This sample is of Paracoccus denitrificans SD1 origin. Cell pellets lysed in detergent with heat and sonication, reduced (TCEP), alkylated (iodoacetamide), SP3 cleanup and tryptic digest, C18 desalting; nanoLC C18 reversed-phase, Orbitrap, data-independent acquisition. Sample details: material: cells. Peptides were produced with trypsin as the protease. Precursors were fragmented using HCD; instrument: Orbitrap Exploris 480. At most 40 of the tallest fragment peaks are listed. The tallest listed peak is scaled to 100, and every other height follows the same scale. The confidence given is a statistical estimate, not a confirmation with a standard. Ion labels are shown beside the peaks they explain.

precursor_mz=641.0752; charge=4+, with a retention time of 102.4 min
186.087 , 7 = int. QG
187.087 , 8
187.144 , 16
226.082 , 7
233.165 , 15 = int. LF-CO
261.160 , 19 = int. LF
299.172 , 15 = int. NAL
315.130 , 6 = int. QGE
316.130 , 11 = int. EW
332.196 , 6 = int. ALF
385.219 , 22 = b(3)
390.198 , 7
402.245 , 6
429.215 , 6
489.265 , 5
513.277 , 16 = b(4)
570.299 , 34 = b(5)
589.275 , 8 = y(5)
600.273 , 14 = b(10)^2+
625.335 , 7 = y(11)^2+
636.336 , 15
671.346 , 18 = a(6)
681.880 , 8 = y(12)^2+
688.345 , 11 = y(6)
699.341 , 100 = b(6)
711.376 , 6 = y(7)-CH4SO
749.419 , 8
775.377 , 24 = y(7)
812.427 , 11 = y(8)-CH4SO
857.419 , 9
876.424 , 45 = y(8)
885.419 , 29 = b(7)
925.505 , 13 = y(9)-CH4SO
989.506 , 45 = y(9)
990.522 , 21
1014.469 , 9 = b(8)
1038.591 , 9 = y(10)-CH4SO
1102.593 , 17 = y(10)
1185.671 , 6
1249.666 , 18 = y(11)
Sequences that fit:
1. RIDQGEWENALFILTSVM[Oxidation]SHAK: 0.98
Mods: oxidation on M18; Formula: C113H177N31O35S; Monoisotopic mass: 2560.2744 Da; Error: -1.1 ppm; Source protein: 3-hydroxy-D-aspartate aldolase (bhcC, A1B8Z1); Species: Paracoccus denitrificans; Measured neutral mass: 2560.272 Da; Stretches of unproven order: R1-D3, N9-A10, M18-K22